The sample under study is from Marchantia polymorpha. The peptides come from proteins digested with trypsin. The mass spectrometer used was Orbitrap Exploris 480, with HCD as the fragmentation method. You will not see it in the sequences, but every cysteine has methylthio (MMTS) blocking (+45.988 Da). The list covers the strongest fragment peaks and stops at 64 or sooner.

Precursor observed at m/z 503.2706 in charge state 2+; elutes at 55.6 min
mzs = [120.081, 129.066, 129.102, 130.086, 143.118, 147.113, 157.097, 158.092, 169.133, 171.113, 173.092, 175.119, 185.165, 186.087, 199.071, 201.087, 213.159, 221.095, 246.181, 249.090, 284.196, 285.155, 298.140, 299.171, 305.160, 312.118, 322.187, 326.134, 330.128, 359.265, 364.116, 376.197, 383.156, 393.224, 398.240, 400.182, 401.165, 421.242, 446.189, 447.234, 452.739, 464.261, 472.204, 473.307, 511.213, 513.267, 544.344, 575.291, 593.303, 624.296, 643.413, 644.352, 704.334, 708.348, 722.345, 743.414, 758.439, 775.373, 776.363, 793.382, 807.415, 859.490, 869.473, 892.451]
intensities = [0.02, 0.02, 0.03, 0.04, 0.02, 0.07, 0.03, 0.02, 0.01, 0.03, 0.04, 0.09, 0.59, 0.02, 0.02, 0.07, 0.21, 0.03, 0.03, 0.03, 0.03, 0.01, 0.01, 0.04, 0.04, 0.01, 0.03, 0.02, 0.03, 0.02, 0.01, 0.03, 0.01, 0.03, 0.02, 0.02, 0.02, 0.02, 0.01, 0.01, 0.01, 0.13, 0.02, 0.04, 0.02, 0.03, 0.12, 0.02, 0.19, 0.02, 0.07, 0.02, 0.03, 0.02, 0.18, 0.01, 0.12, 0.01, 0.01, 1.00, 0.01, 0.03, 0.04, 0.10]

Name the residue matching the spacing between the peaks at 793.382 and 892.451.
Gap 99.069: valine (V), residue mass 99.068.

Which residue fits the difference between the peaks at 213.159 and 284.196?
gap=71.037; residue=alanine (A); residue mass=71.037

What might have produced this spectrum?
LVAEEAAFR 99%

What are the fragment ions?
y1 at 175.119, y2 at 322.187, y3 at 393.224, y4 at 464.261, y5 at 593.303, y6 at 722.345, y7 at 793.382, y8 at 892.451, b2 at 213.159, b3 at 284.196, y1-NH3 at 158.092, y2-NH3 at 305.160, y3-NH3 at 376.197, y4-NH3 at 447.234, y5-H2O at 575.291, y6-H2O at 704.334, y7-H2O at 775.373, y7-NH3 at 776.363, a2 at 185.165, int(VA-CO) at 143.118, int(VA) at 171.113, int(AE-CO) at 173.092, int(AE) at 201.087, int(AEE-H2O) at 312.118, int(AEE) at 330.128, int(AEEA) at 401.165, Imm-F at 120.081

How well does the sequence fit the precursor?
With a calculated m/z of 503.2718, the error comes to -2.4 ppm.